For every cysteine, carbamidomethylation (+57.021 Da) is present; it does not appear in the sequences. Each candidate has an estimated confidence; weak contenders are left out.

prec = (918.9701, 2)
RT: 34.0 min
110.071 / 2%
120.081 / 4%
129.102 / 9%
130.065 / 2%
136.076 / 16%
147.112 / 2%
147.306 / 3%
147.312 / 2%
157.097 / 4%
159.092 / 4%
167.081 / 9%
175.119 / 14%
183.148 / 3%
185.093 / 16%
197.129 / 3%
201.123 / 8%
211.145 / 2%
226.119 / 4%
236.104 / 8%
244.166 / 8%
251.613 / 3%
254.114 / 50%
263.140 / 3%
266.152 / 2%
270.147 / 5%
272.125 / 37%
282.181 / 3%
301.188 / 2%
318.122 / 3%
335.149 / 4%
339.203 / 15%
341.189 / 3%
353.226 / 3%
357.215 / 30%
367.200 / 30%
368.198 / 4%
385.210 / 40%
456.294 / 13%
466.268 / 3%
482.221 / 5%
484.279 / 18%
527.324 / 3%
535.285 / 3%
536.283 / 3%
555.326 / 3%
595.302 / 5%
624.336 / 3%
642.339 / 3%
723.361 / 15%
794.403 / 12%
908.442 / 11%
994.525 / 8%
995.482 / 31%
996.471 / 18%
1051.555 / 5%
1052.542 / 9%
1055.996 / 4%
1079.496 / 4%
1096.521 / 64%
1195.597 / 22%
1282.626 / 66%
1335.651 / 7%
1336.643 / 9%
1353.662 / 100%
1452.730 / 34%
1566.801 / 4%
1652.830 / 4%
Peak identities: 1353.662: y(13), 1282.626: y(12), 1096.521: y(10), 254.114: b(3)-18, 385.210: b(4), 272.125: b(3), 1452.730: y(14), 995.482: y(9), 357.215: a(4), 367.200: b(4)-18, 1195.597: y(11), 484.279: b(5), 185.093: b(2), 723.361: y(6), 175.119: y(1), 794.403: y(7), 908.442: y(8), 1336.643: y(13)-17, 167.081: b(2)-18, 201.123: internal SL, 1335.651: y(13)-18, 595.302: y(4), 482.221: y(3), 1079.496: y(10)-17, 1652.830: y(16), 335.149: y(2), 120.081: imm F, 157.097: a(2), 624.336: b(7)-18, 466.268: b(5)-18, 642.339: b(7), 318.122: y(2)-17
Call: PSSLVASVTSNAGALFCR [0.99]
Mods: only the fixed ones
Error: +3.1 ppm
Share of listed intensity explained: 78%
Backbone bonds with an ion: 15 of 17
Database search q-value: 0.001

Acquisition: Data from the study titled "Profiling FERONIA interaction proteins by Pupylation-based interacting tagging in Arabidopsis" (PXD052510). Taxon: Arabidopsis thaliana. Experimental condition: strain: Col-0; extract: anti-FLAG immunoprecipitation of pupylated proteins. The sample was digested using trypsin. Tandem mass spectra were obtained on Orbitrap Fusion Lumos by means of HCD fragmentation.